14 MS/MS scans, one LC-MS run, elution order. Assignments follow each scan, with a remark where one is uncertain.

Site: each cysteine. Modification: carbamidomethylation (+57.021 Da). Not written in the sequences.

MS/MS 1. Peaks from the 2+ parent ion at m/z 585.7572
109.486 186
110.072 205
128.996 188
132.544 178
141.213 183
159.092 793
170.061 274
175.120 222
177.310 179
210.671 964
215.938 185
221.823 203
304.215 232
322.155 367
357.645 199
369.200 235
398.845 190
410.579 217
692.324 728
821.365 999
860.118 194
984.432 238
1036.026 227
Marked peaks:
175.120,y1 +R
369.200,y3 +HG
692.324,y6 +GEH
821.365,y7 +E
984.432,y8 +Y
322.155,a2
110.072,imm H
159.092,imm W
Assignment: WYEGEHHGR
Est. probability: 99%
Runners-up: none found
Modified residues: none | Molecular formula: C52H67N17O15

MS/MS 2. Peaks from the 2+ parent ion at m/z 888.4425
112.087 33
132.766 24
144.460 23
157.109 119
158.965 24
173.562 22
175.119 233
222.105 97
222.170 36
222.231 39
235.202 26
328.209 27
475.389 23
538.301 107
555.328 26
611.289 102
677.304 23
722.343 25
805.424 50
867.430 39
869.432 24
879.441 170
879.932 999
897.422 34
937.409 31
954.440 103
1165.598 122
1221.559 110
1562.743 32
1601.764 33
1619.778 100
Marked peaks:
175.119,y1 +R
555.328,y5
1165.598,y13
1562.743,y17
1619.778,y18 +G
611.289,b6
897.422,b10
954.440,b11 +G
1221.559,b14 +PP[+15.9949]G
1601.764,b18
157.109,y1-H2O
538.301,y5-NH3
805.424,y8-NH3
937.409,b11-NH3
879.441,precursor-H2O²⁺
879.932,precursor-NH3²⁺
112.087,imm R-NH3
Assignment: RGPNGEAGSAGPP[+15.9949]GPP[+15.9949]GLR
Est. probability: 35%
Runners-up: none found

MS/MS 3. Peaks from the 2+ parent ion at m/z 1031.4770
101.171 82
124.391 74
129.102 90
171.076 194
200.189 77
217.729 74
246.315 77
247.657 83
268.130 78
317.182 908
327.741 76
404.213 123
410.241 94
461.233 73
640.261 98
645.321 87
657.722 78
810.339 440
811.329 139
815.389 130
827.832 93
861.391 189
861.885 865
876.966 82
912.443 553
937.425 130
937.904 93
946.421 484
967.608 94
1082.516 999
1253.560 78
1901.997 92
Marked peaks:
317.182,y3 +P[+15.9949]GK
404.213,y4 +S
461.233,y5 +G
645.321,y7 +PS
815.389,y9 +P[+15.9949]G
912.443,y10 +P
1082.516,y12 +P[+15.9949]G
1253.560,y14 +GN
861.391,y19²⁺
946.421,y21²⁺ +P[+15.9949]G
129.102,y1-H2O
937.425,y21-H2O²⁺
937.904,y21-NH3²⁺
171.076,internal-P[+15.9949]G
268.130,internal-P[+15.9949]GP
Assignment: GLP[+15.9949]GPP[+15.9949]GSNGNP[+15.9949]GPP[+15.9949]GPSGSP[+15.9949]GK
Est. probability: 35%
Runners-up: none found

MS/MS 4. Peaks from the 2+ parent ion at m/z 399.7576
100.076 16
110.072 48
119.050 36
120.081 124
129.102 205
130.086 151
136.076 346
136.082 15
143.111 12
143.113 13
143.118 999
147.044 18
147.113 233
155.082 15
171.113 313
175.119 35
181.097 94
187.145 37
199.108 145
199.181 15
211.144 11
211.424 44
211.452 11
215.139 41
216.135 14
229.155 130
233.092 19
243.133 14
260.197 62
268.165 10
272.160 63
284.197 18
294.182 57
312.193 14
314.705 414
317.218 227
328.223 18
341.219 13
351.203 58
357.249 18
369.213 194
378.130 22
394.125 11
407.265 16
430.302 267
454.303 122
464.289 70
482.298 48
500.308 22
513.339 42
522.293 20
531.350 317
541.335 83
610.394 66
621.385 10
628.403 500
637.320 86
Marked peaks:
147.113,y1 +K
260.197,y2 +L
317.218,y3 +G
430.302,y4 +L
531.350,y5 +T
628.403,y6 +P
314.705,y6²⁺
171.113,b2 +AV
268.165,b3 +P
369.213,b4 +T
482.298,b5 +L
129.102,y1-H2O
130.086,y1-NH3
513.339,y5-H2O
610.394,y6-H2O
351.203,b4-H2O
464.289,b5-H2O
143.118,a2
341.219,a4
454.303,a5
181.097,internal-PT-H2O
187.145,internal-TL-CO
199.108,internal-PT
215.139,internal-TL
272.160,internal-TLG
284.197,internal-LGL
294.182,internal-PTL-H2O
312.193,internal-PTL
Assignment: AVPTLGLK
Est. probability: 99%
Runners-up: none found
Modified residues: none | Molecular formula: C37H67N9O10

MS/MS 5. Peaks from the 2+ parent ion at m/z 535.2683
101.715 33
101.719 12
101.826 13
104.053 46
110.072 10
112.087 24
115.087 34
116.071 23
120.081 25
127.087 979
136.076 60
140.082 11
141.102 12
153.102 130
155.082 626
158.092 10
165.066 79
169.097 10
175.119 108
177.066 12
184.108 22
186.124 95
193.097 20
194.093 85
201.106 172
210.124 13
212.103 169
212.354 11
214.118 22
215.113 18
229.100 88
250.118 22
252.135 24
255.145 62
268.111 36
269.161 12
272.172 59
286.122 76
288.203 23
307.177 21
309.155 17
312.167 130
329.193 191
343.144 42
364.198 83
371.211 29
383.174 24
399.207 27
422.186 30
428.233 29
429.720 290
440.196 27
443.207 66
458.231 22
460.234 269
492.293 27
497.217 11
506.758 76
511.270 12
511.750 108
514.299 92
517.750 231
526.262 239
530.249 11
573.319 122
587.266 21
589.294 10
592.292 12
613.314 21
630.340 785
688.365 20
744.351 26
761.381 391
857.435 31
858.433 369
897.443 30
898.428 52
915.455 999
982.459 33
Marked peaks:
175.119,y1 +R
272.172,y2 +P
329.193,y3 +G
460.234,y4 +M
573.319,y5 +L
630.340,y6 +G
761.381,y7 +M
858.433,y8 +P
429.720,y8²⁺
915.455,y9 +G
458.231,y9²⁺
506.758,y10²⁺ +P
155.082,b2 +GP
212.103,b3 +G
309.155,b4 +P
440.196,b5 +M
497.217,b6 +G
158.092,y1-NH3
255.145,y2-NH3
312.167,y3-NH3
443.207,y4-NH3
613.314,y6-NH3
744.351,y7-NH3
898.428,y9-NH3
194.093,b3-H2O
422.186,b5-H2O
592.292,b7-H2O
127.087,a2
184.108,a3
526.262,precursor-H2O²⁺
201.106,internal-PM-CO
229.100,internal-PM
252.135,internal-PGP
286.122,internal-GPM
343.144,internal-GPMG
383.174,internal-PGPM
399.207,internal-PMGL
530.249,internal-PMGLM
587.266,internal-PMGLMG
104.053,imm M
112.087,imm R-NH3
Assignment: GPGPMGLMGPR
Est. probability: 99%
Runners-up: none found
Modified residues: none | Molecular formula: C45H76N14O12S2

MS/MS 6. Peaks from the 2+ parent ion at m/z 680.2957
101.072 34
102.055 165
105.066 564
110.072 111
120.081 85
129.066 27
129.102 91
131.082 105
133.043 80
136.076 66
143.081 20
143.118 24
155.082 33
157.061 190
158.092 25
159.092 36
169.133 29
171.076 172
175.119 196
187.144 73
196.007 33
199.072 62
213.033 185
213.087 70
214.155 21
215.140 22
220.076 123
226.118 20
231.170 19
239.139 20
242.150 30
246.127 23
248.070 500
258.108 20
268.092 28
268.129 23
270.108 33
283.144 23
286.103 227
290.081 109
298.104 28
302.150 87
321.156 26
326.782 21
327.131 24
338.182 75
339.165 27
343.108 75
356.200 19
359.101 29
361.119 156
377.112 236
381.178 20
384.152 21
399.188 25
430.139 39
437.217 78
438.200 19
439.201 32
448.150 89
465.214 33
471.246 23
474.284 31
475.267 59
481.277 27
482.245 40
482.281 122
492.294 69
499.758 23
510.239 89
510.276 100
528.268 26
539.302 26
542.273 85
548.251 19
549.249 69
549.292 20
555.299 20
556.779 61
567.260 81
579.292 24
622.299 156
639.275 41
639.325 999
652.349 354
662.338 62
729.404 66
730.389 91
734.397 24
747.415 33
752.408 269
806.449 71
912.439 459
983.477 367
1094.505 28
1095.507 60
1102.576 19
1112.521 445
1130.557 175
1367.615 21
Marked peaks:
175.119,y1 +R
338.182,y2 +Y
542.273,y4 +GF
639.325,y5 +P
752.408,y6 +L
912.439,y7 +C
983.477,y8 +A
1112.521,y9 +E
248.070,b2 +SC
377.112,b3 +E
448.150,b4 +A
158.092,y1-NH3
321.156,y2-NH3
622.299,y5-NH3
1094.505,y9-H2O
548.251,y9-NH3²⁺
359.101,b3-H2O
430.139,b4-H2O
220.076,a2
155.082,internal-PG
290.081,internal-CE
302.150,internal-PGF
343.108,internal-CEA-H2O
361.119,internal-CEA
465.214,internal-PGFY
102.055,imm E
120.081,imm F
133.043,imm C(cam)
136.076,imm Y
Assignment: SCEACLPGFYR
Est. probability: 99%
Runners-up: none found
Modified residues: only the fixed ones | Molecular formula: C58H86N16O18S2

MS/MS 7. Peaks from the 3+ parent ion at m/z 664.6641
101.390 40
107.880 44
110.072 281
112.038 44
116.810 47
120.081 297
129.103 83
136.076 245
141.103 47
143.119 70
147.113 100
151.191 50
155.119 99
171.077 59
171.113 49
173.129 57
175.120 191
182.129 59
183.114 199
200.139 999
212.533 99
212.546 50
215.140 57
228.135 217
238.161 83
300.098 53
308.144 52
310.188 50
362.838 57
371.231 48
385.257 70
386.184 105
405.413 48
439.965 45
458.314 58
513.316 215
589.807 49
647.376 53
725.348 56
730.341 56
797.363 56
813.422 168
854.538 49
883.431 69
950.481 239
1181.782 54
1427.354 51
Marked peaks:
175.120,y1 +R
385.257,y3 +PL
513.316,y4 +Q
813.422,y7 +NAD
950.481,y8 +H
228.135,b2 +NI
797.363,b7-H2O
200.139,a2
110.072,imm H
Assignment: NILEESENLHNADQPLR
Est. probability: 90%
Runners-up: none found
Modified residues: none | Molecular formula: C83H134N26O31

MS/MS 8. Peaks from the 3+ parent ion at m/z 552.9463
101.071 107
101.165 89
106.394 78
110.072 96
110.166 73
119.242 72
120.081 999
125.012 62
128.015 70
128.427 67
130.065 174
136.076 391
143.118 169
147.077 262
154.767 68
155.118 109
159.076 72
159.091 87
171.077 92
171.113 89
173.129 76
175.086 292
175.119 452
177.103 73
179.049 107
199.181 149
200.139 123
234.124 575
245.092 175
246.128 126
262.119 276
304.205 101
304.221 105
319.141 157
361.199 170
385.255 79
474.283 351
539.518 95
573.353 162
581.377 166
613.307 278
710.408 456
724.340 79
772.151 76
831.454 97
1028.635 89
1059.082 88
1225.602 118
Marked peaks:
175.119,y1 +R
361.199,y2 +W
474.283,y3 +L
573.353,y4 +V
710.408,y5 +H
1225.602,y11
613.307,y11²⁺
262.119,b2 +NF
319.141,b3 +G
245.092,b2-NH3
234.124,a2
143.118,internal-GI-CO
159.076,internal-GT
171.113,internal-GI
101.071,imm Q
110.072,imm H
120.081,imm F
159.091,imm W
Assignment: NFGIGGDGTQHVLWR
Est. probability: 99%
Runners-up: none found
Modified residues: none | Molecular formula: C74H109N23O21

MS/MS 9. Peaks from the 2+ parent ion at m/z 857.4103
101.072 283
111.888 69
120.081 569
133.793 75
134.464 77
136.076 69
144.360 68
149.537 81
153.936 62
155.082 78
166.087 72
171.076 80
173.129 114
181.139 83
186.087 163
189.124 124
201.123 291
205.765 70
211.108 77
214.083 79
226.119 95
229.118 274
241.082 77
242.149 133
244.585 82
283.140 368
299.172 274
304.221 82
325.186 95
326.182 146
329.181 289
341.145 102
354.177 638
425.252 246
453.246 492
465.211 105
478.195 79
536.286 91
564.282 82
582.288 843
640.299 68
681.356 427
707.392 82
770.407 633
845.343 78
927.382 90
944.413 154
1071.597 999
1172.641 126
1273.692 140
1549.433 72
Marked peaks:
189.124,y2 +VA
770.407,y9
186.087,b2 +NA
299.172,b3 +I
845.343,b8
944.413,b9 +V
927.382,b9-NH3
Assignment: NAIDDGCVVPGAGAVEVA
Est. probability: 85%
Runners-up: none found
Modified residues: only the fixed ones | Molecular formula: C71H116N20O27S

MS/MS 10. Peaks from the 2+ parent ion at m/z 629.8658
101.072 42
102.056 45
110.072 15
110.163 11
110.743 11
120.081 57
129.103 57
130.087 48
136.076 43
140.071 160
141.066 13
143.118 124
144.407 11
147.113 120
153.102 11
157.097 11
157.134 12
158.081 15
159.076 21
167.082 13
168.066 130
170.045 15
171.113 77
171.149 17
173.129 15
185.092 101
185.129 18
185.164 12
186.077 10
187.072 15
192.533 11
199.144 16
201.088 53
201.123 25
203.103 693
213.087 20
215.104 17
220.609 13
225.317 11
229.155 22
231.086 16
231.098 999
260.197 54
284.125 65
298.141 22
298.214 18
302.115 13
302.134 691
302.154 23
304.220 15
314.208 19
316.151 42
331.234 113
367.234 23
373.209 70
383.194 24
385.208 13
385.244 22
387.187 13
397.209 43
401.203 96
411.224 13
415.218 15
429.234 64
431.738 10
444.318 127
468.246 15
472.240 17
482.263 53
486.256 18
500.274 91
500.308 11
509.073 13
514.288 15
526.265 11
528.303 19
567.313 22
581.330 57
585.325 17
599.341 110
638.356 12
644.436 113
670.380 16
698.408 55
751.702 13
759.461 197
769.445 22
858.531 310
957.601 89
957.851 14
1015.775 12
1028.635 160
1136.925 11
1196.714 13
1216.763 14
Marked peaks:
147.113,y1 +K
260.197,y2 +I
331.234,y3 +A
444.318,y4 +L
644.436,y6 +SI
759.461,y7 +D
858.531,y8 +V
957.601,y9 +V
1028.635,y10 +A
231.098,b2 +TE
302.134,b3 +A
401.203,b4 +V
500.274,b5 +V
129.103,y1-H2O
130.087,y1-NH3
314.208,y3-NH3
213.087,b2-H2O
284.125,b3-H2O
383.194,b4-H2O
482.263,b5-H2O
203.103,a2
373.209,a4
143.118,internal-AV-CO
157.134,internal-LA-CO
171.113,internal-AV
171.149,internal-VV-CO
173.129,internal-SI-CO
185.129,internal-LA
199.144,internal-VV
201.088,internal-EA
201.123,internal-SI
215.104,internal-VD
298.141,internal-DSI-H2O
298.214,internal-ILA
316.151,internal-DSI
385.208,internal-AVVD
385.244,internal-SILA
415.218,internal-VDSI
429.234,internal-DSIL
102.056,imm E
Assignment: TEAVVDSILAIK
Est. probability: 99%
Runners-up: none found
Modified residues: none | Molecular formula: C56H99N13O19

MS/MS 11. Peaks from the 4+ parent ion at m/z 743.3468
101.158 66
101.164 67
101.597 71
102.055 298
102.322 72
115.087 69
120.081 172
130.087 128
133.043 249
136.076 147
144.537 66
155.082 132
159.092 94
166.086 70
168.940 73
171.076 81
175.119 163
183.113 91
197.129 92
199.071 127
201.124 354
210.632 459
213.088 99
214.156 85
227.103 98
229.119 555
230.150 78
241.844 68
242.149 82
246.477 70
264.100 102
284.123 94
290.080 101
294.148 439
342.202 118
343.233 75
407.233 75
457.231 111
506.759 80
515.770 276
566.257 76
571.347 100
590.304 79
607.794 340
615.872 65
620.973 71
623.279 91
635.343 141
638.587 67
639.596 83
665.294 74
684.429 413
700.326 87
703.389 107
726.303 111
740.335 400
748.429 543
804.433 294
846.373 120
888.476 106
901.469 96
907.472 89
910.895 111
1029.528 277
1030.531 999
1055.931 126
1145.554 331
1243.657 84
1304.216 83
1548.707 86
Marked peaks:
294.148,y2 +M[+15.9949]K
407.233,y3 +I
635.343,y5 +DI
748.429,y6 +L
155.082,b2 +GP
284.123,b3 +E
566.257,b6 +GPQ
623.279,b7 +G
740.335,b16²⁺
846.373,b18²⁺ +PD
910.895,b19²⁺ +E
130.087,y1-NH3
230.150,y2-CH4SO
343.233,y3-CH4SO
571.347,y5-CH4SO
684.429,y6-CH4SO
342.202,internal-ILD
102.055,imm E
133.043,imm C(cam)
Assignment: GPEGPQGPP[+15.9949]GHQGPP[+15.9949]GPDECEILDIIM[+15.9949]K
Est. probability: 30%
Runners-up: none found

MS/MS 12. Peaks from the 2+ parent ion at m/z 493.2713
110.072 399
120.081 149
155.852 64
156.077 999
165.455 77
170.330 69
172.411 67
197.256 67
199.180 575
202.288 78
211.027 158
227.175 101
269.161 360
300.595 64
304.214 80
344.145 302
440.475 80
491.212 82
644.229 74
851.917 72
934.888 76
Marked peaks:
156.077,y1 +H
269.161,y2 +L
227.175,b2 +IL
199.180,a2
344.145,internal-LDD
491.212,internal-DDLF
110.072,imm H
120.081,imm F
Assignment: ILDDLFLH
Est. probability: 35%
Runners-up: none found

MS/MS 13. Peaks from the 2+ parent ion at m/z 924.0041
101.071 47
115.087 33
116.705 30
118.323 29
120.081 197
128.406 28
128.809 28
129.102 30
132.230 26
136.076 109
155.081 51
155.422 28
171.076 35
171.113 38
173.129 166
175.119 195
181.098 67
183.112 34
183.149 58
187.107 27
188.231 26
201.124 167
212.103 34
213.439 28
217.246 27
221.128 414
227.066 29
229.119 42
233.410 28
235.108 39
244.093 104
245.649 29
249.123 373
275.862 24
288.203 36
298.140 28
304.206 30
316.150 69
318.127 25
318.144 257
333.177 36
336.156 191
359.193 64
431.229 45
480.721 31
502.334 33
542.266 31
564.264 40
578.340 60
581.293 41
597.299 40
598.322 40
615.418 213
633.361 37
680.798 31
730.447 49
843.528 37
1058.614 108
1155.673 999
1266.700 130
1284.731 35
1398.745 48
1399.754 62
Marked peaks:
175.119,y1 +R
288.203,y2 +I
502.334,y4 +TL
615.418,y5 +L
730.447,y6 +D
843.528,y7 +L
1058.614,y10 +GGT
1155.673,y11 +P
578.340,y11²⁺
1398.745,y13 +DQ
249.123,b2 +TF
336.156,b3 +S
564.264,b5 +LD
1266.700,y12-NH3
633.361,y12-H2O²⁺
318.144,b3-H2O
431.229,b4-H2O
221.128,a2
155.081,internal-PG
173.129,internal-SL-CO
183.112,internal-SL-H2O
201.124,internal-SL
212.103,internal-PGG
229.119,internal-LD
235.108,internal-FS
244.093,internal-DQ
298.140,internal-SLD-H2O
316.150,internal-SLD
101.071,imm Q
120.081,imm F
1399.754,y13 13C
Assignment: TFSLDQPGGTLDLTLIR
Est. probability: 99%
Runners-up: none found
Modified residues: none | Molecular formula: C82H135N21O27

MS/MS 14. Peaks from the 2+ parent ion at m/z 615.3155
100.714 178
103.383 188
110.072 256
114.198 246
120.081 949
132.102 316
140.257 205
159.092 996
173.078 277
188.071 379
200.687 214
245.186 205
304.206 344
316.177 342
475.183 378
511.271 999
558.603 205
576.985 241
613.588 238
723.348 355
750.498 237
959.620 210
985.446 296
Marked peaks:
132.102,y1 +L
245.186,y2 +L
511.271,b4
723.348,b6 +PD
985.446,b8 +FD
475.183,internal-PDFD
110.072,imm H
120.081,imm F
Assignment: HLM[+15.9949]LPDFDLL
Est. probability: 80%
Runners-up: none found

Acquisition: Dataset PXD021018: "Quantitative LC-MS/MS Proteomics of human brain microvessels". The biological material was derived from Homo sapiens. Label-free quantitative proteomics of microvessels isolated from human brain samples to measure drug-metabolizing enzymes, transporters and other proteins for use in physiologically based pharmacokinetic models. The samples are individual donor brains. Sample conditions: material: brain microvessels; extract: tryptic peptides (FASP). Protease for the digest: trypsin. Fragment spectra were generated by HCD and measured on Q Exactive HF.